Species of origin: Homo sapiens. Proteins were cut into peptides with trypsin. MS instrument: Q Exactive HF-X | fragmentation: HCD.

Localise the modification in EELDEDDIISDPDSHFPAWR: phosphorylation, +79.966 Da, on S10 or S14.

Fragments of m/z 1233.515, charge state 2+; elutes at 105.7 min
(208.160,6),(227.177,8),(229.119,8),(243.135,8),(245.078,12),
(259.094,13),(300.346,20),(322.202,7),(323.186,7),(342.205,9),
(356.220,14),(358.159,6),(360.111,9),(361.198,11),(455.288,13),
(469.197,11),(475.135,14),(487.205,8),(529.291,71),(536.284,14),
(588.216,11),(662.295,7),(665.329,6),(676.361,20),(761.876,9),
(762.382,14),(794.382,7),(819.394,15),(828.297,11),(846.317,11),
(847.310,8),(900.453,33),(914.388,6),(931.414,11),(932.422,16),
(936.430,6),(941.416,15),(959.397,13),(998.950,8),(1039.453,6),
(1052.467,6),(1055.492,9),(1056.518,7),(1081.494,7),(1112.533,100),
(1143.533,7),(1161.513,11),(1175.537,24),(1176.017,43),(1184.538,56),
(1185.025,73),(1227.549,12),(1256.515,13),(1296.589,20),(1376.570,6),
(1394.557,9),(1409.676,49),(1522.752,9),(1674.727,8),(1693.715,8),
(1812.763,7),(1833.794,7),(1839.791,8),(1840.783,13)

Modification site S10, peptide EELDEDDIIS(+79.97)DPDSHFPAWR. Supporting ion data: y7 at 900.453, y9 at 1112.533 and y10 at 1227.549. Fit: S10, not S14.

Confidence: 99%
Fragment annotation:
  361.198 y2
  529.291 y4
  676.361 y5
  900.453 y7
  1112.533 y9
  1227.549 y10
  1394.557 y11
  259.094 b2
  487.205 b4
  959.397 b8
  1296.589 y11-H3PO4
  1409.676 y12-H3PO4
  1522.752 y13-H3PO4
  761.876 y13-H3PO4 2+
  819.394 y14-H3PO4 2+
  998.950 y17-H3PO4 2+
  1055.492 y18-H3PO4 2+
  469.197 b4-H2O
  828.297 b7-H2O
  1256.515 b11-H3PO4
  1184.538 precursor-H3PO4 2+
  227.177 internal II
  229.119 internal LD
  243.135 internal EL
  245.078 internal DE
  342.205 internal DII
  475.135 internal DEDD
  762.382 y13-H3PO4 2+ isotope